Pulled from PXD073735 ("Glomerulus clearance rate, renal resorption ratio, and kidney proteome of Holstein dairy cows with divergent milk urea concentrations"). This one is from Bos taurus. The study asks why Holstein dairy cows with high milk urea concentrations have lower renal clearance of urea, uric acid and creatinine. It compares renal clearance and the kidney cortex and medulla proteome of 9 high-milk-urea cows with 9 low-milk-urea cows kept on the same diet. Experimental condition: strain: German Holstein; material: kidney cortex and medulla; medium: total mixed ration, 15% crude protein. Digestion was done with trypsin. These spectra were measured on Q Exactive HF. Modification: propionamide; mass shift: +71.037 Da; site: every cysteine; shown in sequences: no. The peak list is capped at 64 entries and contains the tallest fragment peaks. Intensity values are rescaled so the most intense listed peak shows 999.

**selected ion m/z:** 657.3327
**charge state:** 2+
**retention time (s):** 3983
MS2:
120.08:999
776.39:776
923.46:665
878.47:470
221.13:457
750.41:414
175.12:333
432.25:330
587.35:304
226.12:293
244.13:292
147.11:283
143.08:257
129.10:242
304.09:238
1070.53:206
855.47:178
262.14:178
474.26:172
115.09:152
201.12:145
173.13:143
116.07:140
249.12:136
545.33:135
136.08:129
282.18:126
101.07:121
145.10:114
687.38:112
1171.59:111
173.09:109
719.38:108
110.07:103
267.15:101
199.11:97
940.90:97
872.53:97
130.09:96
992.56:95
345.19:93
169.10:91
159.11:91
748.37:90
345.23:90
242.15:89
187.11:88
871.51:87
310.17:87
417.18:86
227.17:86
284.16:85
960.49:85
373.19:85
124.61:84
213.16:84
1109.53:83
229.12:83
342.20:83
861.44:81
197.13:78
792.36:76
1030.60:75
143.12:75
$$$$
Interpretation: AATFFGCIGIDK
How sure: 0.99
Modifications: only the fixed ones
Elemental formula: C60H92N14O17S
Calculated mass: 1312.6486 Da
Explained intensity: 54%
Cleavages seen: 9 of 11
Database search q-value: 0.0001
Protein match: Adenosine kinase (ADK, A0AAA9TAD8)
Position in protein: 100-111
Taxon: Bos taurus
Order not fixed by the main ion series: G9-I10
Assignments: a2 = 115.09 | immonium F = 120.08 | y1-H2O = 129.10 | y1-NH3 = 130.09 | b2 = 143.08 | int AT-CO = 145.10 | y1 = 147.11 | int AT = 173.09 | int ID-CO = 201.12 | int TF-CO = 221.13 | b3-H2O = 226.12 | int ID = 229.12 | b3 = 244.13 | int TF = 249.12 | y2 = 262.14 | b4-H2O = 373.19 | y4 = 432.25 | y5 = 545.33 | y6 = 719.38 | y7 = 776.39 | y8 = 923.46 | y9 = 1070.53 | y10 = 1171.59